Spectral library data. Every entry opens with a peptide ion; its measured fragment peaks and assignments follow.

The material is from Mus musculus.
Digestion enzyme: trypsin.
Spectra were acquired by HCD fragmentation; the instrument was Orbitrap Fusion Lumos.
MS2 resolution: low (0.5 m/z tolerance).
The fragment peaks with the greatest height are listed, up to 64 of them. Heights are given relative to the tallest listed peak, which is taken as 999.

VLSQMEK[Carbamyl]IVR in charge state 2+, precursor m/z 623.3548
120.15  129
129.21  158
136.31  609
147.33  174
173.37  218
175.26  288 <y1>
183.23  136
185.31  738 <a2>
199.18  128
201.28  345
213.27  479 <b2>
216.14  185
217.29  152
240.30  143
258.26  173
274.48  155
312.33  204
322.30  190
345.27  233
347.36  151
387.32  145 <y3>
410.02  151 <y6^2 or b4-H2O>
441.32  121
442.43  120
443.53  129
449.98  237
458.53  252
464.88  194
469.25  265
476.41  138
488.27  136
492.36  129
495.98  340
505.63  189
508.70  182
514.46  154
517.44  329 <y8^2>
523.57  241
540.23  488
541.74  182
552.55  120
558.20  246 <y4>
559.35  193
573.63  135
577.27  275
593.15  119
602.05  467
605.52  256
614.11  380 <precursor-H2O^2>
615.01  368
618.36  138
641.51  999
670.43  117 <b6-H2O or y5-NH3>
687.39  341 <y5>
688.42  120
724.36  278
725.48  125
732.34  132
788.34  540
789.67  160
818.42  215 <y6>
1033.58  258 <y8>
1045.47  119
1132.67  212
Confidence: 90%